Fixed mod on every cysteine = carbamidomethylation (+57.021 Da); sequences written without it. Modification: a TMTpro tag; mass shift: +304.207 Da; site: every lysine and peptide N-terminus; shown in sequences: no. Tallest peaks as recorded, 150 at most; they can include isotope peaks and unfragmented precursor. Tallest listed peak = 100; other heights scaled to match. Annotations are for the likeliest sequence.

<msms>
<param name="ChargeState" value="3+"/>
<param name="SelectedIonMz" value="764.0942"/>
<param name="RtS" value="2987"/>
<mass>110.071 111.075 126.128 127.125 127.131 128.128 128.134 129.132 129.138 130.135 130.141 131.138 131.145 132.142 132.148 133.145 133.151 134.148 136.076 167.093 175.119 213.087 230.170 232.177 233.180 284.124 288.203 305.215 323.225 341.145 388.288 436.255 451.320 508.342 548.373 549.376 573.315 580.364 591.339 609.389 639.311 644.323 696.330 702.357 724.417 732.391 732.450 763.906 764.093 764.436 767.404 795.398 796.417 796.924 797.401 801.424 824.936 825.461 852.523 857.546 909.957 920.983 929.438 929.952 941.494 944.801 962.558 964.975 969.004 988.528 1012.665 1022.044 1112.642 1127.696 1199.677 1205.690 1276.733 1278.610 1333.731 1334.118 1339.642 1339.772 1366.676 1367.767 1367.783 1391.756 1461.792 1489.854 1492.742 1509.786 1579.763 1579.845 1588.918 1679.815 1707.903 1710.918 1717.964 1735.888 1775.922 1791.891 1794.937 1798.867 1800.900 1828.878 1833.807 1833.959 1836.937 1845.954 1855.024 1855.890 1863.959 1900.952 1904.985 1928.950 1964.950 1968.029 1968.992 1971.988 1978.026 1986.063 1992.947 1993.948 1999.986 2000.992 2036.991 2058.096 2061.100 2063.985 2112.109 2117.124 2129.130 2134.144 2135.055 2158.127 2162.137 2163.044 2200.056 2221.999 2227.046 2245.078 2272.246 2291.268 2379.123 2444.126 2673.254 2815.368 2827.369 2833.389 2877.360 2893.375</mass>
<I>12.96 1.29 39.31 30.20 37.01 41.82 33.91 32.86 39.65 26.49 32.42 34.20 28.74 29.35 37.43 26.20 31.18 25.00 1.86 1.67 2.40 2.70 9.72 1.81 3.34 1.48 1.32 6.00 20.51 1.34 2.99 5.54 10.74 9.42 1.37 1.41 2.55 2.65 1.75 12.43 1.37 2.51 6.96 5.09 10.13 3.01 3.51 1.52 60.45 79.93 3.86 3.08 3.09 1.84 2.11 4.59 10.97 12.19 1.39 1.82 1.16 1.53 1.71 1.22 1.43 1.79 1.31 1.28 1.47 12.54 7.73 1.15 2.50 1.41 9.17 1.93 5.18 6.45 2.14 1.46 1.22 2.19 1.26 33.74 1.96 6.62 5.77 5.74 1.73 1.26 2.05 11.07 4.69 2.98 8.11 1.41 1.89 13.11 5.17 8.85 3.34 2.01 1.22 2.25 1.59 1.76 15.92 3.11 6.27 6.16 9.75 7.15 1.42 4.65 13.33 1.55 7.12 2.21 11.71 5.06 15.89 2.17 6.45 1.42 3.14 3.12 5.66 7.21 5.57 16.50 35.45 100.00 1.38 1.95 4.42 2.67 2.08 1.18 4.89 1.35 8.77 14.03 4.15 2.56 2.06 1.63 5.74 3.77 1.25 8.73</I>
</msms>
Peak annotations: H immonium 110.071 | H immonium M+1 111.075 | tag reporter 126.128 | tag reporter 127.125 | tag reporter 127.131 | tag reporter 128.128 | tag reporter 128.134 | tag reporter 129.132 | tag reporter 129.138 | tag reporter 130.135 | tag reporter 130.141 | tag reporter 131.138 | tag reporter 131.145 | tag reporter 132.142 | tag reporter 132.148 | tag reporter 133.145 | tag reporter 133.151 | tag reporter 134.148 | intact tag 305.215 | b1 436.255 | y1 451.320 | b2 573.315 | y2 580.364 | b3 702.357 | p³⁺ 764.093 | b4 801.424 | y3 1012.665 | y4 1127.696 | b8 1278.610 | y7 1489.854 | y8 1588.918 | b9 1710.918 | y9 1717.964 | y10 1855.024
Proposed peptide: MHEVSFQDKEK
Confidence: 0.90
Close rivals: none
Formula: C83[13C]21H167N19[15N]6O29S | Matched intensity: 47% | Backbone bonds with an ion: 8 of 10 | Organism: Rattus norvegicus | Neutral mass: 2289.261 Da | Stretches of unproven order: S5-Q7

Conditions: Sample organism: Rattus norvegicus. Experimental condition: material: hippocampus; time: young adult (8 weeks old at start); tmt mix: ethanol gavage and water gavage rats; fraction: 5. Proteins were cut into peptides with trypsin. For these measurements the instrument was Q Exactive HF.